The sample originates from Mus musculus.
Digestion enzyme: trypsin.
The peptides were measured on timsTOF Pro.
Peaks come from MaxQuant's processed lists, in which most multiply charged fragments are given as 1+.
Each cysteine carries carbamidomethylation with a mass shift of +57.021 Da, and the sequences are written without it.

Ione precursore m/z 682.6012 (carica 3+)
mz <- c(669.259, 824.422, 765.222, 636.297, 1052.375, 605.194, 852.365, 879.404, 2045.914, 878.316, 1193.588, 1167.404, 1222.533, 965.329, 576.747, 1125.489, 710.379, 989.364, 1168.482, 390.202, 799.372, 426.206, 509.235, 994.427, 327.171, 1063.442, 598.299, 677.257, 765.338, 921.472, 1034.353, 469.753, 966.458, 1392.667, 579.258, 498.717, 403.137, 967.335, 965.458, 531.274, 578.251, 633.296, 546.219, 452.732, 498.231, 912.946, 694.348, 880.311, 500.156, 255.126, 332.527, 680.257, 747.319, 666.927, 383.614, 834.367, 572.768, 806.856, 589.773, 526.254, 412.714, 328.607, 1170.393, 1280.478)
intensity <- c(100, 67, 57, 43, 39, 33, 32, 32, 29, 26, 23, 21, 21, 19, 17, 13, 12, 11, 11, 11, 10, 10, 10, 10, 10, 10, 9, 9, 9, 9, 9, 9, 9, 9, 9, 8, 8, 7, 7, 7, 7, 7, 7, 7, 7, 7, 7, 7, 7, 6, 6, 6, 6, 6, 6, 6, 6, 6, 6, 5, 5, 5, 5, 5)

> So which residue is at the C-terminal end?
Cysteine (C)

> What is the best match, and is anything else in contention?
HLEECPLDSSLCSDHSC, probability 99%

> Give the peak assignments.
[(255.13, "b4++"), (403.14, "y3"), (500.16, "y4-H2O"), (509.24, "b4"), (605.19, "y5"), (669.26, "b5"), (680.26, "y12-H2O++"), (765.22, "y6"), (878.32, "y7"), (879.40, "b7"), (965.33, "y8"), (994.43, "b8"), (1034.35, "y9-H2O"), (1052.38, "y9"), (1063.44, "b9-H2O"), (1167.40, "y10"), (1168.48, "b10"), (1280.48, "y11")]